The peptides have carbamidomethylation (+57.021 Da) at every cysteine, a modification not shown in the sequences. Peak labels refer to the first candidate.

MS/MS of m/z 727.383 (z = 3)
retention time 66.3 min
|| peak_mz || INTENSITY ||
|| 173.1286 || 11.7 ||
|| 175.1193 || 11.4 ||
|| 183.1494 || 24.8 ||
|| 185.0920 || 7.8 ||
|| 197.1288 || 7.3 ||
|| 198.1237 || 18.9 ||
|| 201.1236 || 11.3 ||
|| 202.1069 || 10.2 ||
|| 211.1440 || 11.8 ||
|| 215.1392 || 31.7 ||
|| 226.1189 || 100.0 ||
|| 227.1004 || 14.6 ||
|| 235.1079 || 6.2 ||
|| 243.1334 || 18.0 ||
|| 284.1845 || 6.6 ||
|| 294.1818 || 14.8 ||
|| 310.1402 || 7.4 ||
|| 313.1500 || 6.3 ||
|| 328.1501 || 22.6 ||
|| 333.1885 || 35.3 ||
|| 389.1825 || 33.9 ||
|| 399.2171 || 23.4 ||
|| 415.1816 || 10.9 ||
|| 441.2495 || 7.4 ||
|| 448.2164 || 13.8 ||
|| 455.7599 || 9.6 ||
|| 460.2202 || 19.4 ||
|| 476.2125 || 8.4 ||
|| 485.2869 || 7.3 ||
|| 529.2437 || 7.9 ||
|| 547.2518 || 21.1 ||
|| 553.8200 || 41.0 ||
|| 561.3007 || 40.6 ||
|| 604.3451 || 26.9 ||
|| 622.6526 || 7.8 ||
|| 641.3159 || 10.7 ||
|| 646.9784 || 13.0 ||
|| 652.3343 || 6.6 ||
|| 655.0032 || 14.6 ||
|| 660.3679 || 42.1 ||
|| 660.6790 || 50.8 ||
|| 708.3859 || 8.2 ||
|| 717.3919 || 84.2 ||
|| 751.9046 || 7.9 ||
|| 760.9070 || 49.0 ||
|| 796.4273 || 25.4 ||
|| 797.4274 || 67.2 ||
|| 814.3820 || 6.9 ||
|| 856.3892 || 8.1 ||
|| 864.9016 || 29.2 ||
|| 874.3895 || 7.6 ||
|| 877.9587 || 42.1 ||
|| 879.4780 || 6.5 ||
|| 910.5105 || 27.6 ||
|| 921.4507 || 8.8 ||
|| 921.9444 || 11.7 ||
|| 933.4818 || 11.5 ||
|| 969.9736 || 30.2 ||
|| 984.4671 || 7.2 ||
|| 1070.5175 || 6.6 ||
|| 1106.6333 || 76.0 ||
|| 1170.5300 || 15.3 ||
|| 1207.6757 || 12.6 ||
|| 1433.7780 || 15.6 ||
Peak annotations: 175.1193 -> y1 +R; 333.1885 -> y3 +AS; 448.2164 -> y4 +D; 561.3007 -> y5 +L; 660.3679 -> y6 +V; 797.4274 -> y7 +H; 399.2171 -> y7²⁺; 910.5105 -> y8 +I; 455.7599 -> y8²⁺; 1106.6333 -> y10 +PV; 553.8200 -> y10²⁺; 1207.6757 -> y11 +T; 604.3451 -> y11²⁺; 1433.7780 -> y13 +PE; 717.3919 -> y13²⁺; 760.9070 -> y14²⁺ +S; 796.4273 -> y15²⁺ +A; 877.9587 -> y16²⁺ +Y; 660.6790 -> y18³⁺ +PQ; 201.1236 -> b2 +IS; 708.3859 -> y13-H2O²⁺; 751.9046 -> y14-H2O²⁺; 933.4818 -> y17-NH3²⁺; 173.1286 -> a2; 185.0920 -> SP internal; 197.1288 -> PV internal; 198.1237 -> PQ-CO internal; 226.1189 -> PQ internal; 235.1079 -> YA internal; 310.1402 -> PET-H2O internal; 313.1500 -> SPQ internal; 328.1501 -> PET internal; 389.1825 -> PQY internal; 415.1816 -> SPET internal; 460.2202 -> PQYA internal; 476.2125 -> SPQY internal; 547.2518 -> PQYAS internal
Peptide matches:
1. ISPQYASPETPVIHVLDASR (confidence 0.99)
Matched intensity: 75% | Backbone bonds with an ion: 14 of 19 | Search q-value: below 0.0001 | From protein: Methionine synthase (MTR, D7FUT0) | Protein positions: 832-851 | Taxon: Ectocarpus siliculosus | Neutral mass: 2179.127 Da | Residues whose order the peaks leave open: I1-S2, P3-Q4, P8-E9, P11-V12, A18-S19

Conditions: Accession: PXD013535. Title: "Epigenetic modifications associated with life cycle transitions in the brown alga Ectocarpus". The sample was sourced from Ectocarpus siliculosus. The sample: strain: Ec32; material: histones from isolated nuclei; extract: acid-extracted histones, SDS-PAGE gel band, protease digest. Digestion protease: trypsin. MS instrument: Q Exactive HF-X | fragmentation: HCD.